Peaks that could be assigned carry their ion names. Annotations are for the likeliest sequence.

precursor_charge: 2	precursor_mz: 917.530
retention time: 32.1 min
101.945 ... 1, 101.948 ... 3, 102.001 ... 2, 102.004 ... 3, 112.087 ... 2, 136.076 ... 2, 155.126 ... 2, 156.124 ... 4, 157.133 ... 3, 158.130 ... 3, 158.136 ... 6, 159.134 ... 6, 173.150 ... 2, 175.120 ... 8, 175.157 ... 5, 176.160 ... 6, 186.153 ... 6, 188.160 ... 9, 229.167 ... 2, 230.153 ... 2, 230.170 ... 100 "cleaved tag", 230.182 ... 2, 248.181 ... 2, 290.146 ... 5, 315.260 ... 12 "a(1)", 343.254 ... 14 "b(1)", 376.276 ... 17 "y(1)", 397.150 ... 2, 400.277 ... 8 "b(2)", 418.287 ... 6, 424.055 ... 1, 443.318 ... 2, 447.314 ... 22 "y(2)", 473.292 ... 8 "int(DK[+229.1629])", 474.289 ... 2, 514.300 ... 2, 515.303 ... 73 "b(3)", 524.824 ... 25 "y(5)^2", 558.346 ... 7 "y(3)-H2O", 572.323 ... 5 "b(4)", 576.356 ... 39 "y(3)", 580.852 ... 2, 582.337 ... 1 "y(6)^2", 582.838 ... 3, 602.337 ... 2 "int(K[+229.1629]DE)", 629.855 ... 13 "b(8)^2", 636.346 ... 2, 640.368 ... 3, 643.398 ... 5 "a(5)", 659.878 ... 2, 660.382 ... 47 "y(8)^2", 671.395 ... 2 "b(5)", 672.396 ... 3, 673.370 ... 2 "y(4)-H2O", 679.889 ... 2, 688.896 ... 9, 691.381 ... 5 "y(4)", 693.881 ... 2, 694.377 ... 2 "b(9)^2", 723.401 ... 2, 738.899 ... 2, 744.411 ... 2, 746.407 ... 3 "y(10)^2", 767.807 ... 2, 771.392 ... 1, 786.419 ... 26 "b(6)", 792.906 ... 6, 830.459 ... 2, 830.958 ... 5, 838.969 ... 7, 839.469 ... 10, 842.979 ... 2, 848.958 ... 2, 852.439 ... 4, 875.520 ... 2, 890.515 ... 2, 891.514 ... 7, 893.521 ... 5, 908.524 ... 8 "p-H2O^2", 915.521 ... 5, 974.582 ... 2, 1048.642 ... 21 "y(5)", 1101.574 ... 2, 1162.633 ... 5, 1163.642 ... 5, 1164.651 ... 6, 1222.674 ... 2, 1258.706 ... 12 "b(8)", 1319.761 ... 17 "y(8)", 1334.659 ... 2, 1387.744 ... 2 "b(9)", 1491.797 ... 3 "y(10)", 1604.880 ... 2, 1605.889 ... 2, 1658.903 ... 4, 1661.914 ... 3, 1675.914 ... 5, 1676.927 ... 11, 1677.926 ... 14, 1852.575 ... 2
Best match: [+229.1629]-LGDGVDK[+229.1629]DEAK[+229.1629]
Est. probability: 99%
Backbone bonds with an ion: 10 of 10
Protein's organism: Mus musculus
Neutral mass: 1833.045 Da

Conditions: Taxon: Mus musculus. Sample details: strain: C57BL/6 background; material: tibialis anterior muscle; health: mixed: healthy and Duchenne muscular dystrophy models; time: 16 weeks of age; multiplexed genotypes: wild type, mdx, mdx52 (3 mice each); fraction: IEF fraction 33. Proteins were subjected to digestion with trypsin. Mass spectrometer: Q Exactive. Fragmentation method: HCD.